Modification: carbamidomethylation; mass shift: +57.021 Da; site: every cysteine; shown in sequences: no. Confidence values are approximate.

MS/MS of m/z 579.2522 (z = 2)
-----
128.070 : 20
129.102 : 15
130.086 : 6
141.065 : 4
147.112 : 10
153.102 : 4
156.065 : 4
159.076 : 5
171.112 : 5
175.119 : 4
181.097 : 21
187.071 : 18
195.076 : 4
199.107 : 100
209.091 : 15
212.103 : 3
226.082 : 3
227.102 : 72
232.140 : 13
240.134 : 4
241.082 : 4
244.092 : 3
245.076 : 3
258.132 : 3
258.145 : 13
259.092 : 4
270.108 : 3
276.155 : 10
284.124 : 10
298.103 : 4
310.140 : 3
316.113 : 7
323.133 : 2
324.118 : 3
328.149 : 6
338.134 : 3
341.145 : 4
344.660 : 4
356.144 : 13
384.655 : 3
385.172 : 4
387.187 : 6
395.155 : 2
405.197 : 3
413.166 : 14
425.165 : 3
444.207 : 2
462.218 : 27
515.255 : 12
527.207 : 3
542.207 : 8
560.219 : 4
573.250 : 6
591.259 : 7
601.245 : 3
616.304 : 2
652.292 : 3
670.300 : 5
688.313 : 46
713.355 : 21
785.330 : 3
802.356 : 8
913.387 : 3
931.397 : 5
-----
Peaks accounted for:
199.11	a2
227.10	b2
688.31	y6
462.22	y4
128.07	a1
187.07	EG internal
129.10	y1-H2O
209.09	b2-H2O
413.17	PEGE internal
356.14	b3
258.15	y2-H2O
276.16	y2
147.11	y1
284.12	PEG internal
802.36	y7
542.21	PEGEE internal
316.11	EGE internal
591.26	y5
387.19	y3-H2O
573.25	y5-H2O
130.09	y1-NH3
328.15	a3
670.30	y6-H2O
931.40	y8
159.08	EG-CO internal
259.09	EE internal
341.15	ENP internal
241.08	EE-H2O internal
156.07	b1
344.66	y6++
298.10	EGE-H2O internal
405.20	y3
212.10	NP internal
244.09	EN internal
226.08	EN-H2O internal
913.39	y8-H2O
785.33	y7-NH3
338.13	b3-H2O
444.21	y4-H2O
323.13	ENP-H2O internal
Candidates: {"[Delta:H(2)C(2)]-EAENPEGEEK": "90%"}
Mods: an acetaldehyde adduct on the N-terminus
Monoisotopic mass: 1156.4884 Da
Precursor error: +1.2 ppm
Explained intensity: 79%
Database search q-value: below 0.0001
Protein: Hepatoma-derived growth factor (HDGF, P51858)
Position in protein: 171-180
Order not shown by the fragments: none

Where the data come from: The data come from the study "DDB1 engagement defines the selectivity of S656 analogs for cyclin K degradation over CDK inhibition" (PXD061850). Taxon: Homo sapiens. The study characterises S656, a molecular glue degrader that drives CRL4-dependent degradation of cyclin K, found in a phenotypic screen of primary acute myeloid leukemia specimens. Whole-proteome mass spectrometry compared OCI-AML5 cells treated for 5 hours with 8 µM S656 or DMSO vehicle in biological triplicate. Conditions of this sample: strain: OCI-AML5; material: cells. Proteins were cut into peptides with trypsin. The mass spectrometer used was Q Exactive HF, with HCD as the fragmentation method.